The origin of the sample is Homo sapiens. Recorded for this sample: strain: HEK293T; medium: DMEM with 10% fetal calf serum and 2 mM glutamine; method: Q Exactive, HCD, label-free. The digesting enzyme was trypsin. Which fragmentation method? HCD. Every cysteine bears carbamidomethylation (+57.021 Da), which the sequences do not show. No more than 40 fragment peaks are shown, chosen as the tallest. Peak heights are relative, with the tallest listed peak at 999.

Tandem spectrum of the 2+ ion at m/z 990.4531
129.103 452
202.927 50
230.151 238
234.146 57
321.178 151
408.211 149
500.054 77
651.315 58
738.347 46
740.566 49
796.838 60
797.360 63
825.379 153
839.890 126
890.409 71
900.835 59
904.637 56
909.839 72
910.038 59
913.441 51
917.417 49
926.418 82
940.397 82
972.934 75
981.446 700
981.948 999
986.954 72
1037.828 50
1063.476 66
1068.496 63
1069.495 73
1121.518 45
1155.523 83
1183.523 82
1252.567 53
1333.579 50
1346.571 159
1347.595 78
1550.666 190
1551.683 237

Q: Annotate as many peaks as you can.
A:
| m/z | ion |
|---|---|
| 234.146 | y2 |
| 321.178 | y3 |
| 408.211 | y4 |
| 651.315 | y6 |
| 738.347 | y7 |
| 825.379 | y8 |
| 940.397 | y9 |
| 1068.496 | y10 |
| 1183.523 | y11 |
| 1346.571 | y12 |
| 1550.666 | y14 |
| 839.890 | y15(2+) |
| 890.409 | y16(2+) |
| 1155.523 | b10 |
| 917.417 | b17(2+) |
| 129.103 | y1-H2O |
| 981.446 | precursor-H2O(2+) |
| 981.948 | precursor-NH3(2+) |
| 230.151 | int. TK |
| 1069.495 | y10+i |
| 1551.683 | y14+i |

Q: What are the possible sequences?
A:
* EATKGFYDKDSSGWSSSK	0.99

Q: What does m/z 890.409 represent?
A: Peak at m/z 890.409, assigned y16(2+): the last 16 residues (TKGFYDKDSSGWSSSK), charge 2+.

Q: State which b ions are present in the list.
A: b10 and b17.

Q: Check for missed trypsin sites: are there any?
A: 2, namely after K4 and K9.